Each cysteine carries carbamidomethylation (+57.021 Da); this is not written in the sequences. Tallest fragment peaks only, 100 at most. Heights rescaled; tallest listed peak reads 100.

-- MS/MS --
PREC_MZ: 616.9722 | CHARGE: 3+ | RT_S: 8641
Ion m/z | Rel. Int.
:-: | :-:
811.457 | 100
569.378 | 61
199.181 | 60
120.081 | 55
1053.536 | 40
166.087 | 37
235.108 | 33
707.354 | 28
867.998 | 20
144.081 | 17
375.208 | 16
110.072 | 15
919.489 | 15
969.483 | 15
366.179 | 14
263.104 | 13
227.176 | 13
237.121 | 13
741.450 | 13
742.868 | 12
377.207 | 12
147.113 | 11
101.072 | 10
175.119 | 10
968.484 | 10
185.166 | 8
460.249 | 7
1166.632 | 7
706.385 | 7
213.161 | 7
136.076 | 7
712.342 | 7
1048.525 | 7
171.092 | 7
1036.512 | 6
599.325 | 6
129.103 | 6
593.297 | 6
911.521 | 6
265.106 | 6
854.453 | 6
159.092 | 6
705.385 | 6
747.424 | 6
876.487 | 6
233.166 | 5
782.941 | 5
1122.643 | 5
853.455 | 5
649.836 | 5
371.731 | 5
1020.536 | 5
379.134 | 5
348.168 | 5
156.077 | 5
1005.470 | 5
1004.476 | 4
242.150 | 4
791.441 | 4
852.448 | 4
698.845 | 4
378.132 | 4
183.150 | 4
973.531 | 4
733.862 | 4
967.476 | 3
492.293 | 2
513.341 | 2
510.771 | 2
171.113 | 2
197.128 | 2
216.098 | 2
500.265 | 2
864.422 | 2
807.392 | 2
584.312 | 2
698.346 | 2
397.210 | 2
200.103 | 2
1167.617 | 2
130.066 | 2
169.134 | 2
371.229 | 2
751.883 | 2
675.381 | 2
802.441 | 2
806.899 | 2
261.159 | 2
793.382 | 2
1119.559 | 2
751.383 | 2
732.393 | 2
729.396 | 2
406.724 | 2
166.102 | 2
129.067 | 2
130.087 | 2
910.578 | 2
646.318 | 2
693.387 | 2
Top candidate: LDHPVLHVSWNDAQAF
Certainty: 99%
Modifications: none
Calculated mass: 1847.8955 Da
Mass error: -0.4 ppm
Matched intensity: 24%
Protein's organism: Gallus gallus
Neutral mass: 1847.895 Da
Termini: one end was not made by the enzyme
Order not fixed by the main ion series: L1-H3, P4-L6, S9-N11
Marked peaks:
101.072 → imm(Q)
110.072 → imm(H)
120.081 → imm(F)
159.092 → imm(W)
166.087 → y1
237.121 → y2
348.168 → b3-H2O
366.179 → b3
406.724 → b7^2+
649.836 → b11^2+
675.381 → b6
698.346 → b12-H2O^2+
698.845 → b12-NH3^2+
707.354 → b12^2+
733.862 → b13-H2O^2+
742.868 → b13^2+
806.899 → b14^2+
911.521 → b8
1166.632 → b10-H2O

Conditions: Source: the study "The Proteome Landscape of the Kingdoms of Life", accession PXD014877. The digestion used trypsin. Spectra were acquired by HCD fragmentation; the instrument was Q Exactive.